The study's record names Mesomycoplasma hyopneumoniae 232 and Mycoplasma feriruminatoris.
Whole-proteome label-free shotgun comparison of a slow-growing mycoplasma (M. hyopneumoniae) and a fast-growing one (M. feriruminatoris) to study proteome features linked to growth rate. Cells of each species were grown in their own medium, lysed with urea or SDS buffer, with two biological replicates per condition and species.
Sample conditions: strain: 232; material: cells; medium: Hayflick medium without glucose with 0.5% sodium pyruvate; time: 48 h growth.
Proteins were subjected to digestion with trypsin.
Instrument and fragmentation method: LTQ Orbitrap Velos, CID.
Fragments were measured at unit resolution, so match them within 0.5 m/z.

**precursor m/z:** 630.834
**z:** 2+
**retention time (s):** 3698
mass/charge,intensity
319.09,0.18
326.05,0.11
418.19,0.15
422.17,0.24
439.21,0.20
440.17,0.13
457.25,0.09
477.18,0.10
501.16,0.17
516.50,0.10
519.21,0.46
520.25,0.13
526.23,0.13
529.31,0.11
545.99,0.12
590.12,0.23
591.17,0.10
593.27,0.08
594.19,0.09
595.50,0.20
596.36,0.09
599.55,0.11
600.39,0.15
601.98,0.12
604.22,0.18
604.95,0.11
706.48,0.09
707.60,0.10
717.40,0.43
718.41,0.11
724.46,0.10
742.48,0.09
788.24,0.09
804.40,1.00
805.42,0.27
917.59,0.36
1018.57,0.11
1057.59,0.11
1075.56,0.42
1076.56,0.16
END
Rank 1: GQGTLSVVTVYH (almost certain, 99%)
Modifications: none
Molecular formula: C56H89N15O18
Bond coverage: 8 of 11
Protein match: Complement C3 (C3, Q2UVX4)
Residues: 1337-1348
Organism: Bos taurus
Observed mass: 1259.653 Da
Termini: one end was not made by the enzyme
Residues whose order the peaks leave open: G1-Q2, Y11-H12
Matched peaks: 804.40 = y(7), 519.21 = y(4), 717.40 = y(6), 1075.56 = y(10), 917.59 = y(8), 805.42 = y(7) iso1, 439.21 = b(5)-H2O, 319.09 = y(2), 1076.56 = y(10) iso1, 418.19 = y(3), 526.23 = b(6)-H2O, 520.25 = y(4) iso1, 718.41 = y(6) iso1, 1018.57 = y(9), 326.05 = b(4)-H2O, 1057.59 = y(10)-H2O, 724.46 = b(8)-H2O, 742.48 = b(8), 457.25 = b(5)